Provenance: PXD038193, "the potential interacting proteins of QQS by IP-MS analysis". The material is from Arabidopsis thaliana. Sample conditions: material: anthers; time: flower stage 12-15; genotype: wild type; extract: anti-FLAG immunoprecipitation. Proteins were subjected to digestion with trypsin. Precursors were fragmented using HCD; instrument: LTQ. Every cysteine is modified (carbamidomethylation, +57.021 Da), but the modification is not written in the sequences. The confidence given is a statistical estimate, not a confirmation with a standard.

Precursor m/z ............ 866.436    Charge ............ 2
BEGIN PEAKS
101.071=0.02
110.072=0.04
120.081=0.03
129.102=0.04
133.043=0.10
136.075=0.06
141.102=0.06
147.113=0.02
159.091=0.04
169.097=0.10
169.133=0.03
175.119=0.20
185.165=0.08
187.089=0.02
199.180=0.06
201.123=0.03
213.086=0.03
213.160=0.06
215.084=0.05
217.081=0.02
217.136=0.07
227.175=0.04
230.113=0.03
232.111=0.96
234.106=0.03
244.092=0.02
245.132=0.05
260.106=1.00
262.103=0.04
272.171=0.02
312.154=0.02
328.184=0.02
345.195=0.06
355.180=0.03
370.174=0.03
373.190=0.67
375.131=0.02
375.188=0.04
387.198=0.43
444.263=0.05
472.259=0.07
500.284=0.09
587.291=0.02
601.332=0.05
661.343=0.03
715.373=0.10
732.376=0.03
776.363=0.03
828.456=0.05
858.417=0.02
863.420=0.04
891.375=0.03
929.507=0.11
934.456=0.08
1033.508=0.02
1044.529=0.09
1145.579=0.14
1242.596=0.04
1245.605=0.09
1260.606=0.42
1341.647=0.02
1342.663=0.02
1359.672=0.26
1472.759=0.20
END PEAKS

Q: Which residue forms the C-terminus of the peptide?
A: That is arginine (R).

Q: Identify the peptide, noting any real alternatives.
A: CVLVDTDTLNTLPDR
How sure: 99%

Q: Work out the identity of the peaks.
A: 133.043: a1; 175.119: y1; 185.165: int VL-CO; 213.086: int PD; 213.160: int VL; 217.081: int DT; 232.111: a2; 260.106: b2; 328.184: int LVD; 345.195: a3; 355.180: b3-H2O; 370.174: y3-NH3; 373.190: b3; 387.198: y3; 444.263: a4; 472.259: b4; 500.284: y4; 587.291: b5; 601.332: y5; 715.373: y6; 828.456: y7; 929.507: y8; 1044.529: y9; 1145.579: y10; 1242.596: y11-H2O; 1260.606: y11; 1359.672: y12; 1472.759: y13

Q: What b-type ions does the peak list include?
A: b2, b3, b4 and b5.